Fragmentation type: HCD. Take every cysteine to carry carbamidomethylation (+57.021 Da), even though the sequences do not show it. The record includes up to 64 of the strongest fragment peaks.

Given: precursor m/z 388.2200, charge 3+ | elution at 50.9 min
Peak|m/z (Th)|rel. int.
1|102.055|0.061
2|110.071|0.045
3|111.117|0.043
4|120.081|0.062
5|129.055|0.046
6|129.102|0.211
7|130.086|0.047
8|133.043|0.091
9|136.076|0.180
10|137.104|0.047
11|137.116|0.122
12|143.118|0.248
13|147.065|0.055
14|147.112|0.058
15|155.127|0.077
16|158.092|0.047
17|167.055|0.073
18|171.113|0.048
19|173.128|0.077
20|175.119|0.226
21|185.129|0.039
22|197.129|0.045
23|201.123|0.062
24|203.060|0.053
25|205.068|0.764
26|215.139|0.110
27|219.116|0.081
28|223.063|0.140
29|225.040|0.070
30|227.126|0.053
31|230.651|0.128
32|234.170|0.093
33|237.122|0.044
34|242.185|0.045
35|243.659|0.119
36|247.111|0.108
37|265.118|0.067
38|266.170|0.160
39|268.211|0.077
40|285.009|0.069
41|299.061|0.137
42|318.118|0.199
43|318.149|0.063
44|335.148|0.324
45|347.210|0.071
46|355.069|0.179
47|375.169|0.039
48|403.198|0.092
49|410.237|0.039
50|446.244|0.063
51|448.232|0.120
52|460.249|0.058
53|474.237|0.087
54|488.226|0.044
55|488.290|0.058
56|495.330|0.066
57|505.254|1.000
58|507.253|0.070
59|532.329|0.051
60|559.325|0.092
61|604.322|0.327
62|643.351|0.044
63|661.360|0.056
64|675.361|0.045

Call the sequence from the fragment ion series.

Neutral precursor mass: 1161.638 Da, from m/z 388.2200 at charge 3+.

y ions in order from the C-terminus, measured from water plus a proton (19.018):
y1 175.119: +156.101 = R
y2 335.148: +160.029 = C(+57.02)
y3 448.232: +113.084 = L/I
y4 505.254: +57.022 = G
y5 604.322: +99.068 = V
y6 675.361: +71.039 = A
MH+ exceeds the last y ion by 487.28, corresponding to residues left unassigned

b ladder (N-terminus first), start = proton (1.007):
b2 242.185: +241.178 = a gap that fits K + L/I (order open)
b4 488.290: +246.105 = a gap that fits M(+15.99) + V (order open)
b5 559.325: +71.035 = A

Sequence with mass gaps: (241.178 Da)(246.105 Da)AVGLCR. Read L as L or I.

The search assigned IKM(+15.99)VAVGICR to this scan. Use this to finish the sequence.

241.178 Da is IK, whose residues add up to 241.179.
246.105 Da is M(+15.99)V, whose residues add up to 246.104.
The whole peptide comes to 1161.636 Da, against 1161.638 measured.

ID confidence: 99%
Fragment assignments: 133.043 immonium C(cam) | 158.092 y1-17 | 175.119 y1 | 242.185 b2 | 318.149 int. M(+15.99)VA | 335.148 y2 | 446.244 int. KM(+15.99)VA | 448.232 y3 | 488.226 y4-17 | 488.290 b4 | 495.330 b5-64 | 505.254 y4 | 559.325 b5 | 604.322 y5 | 675.361 y6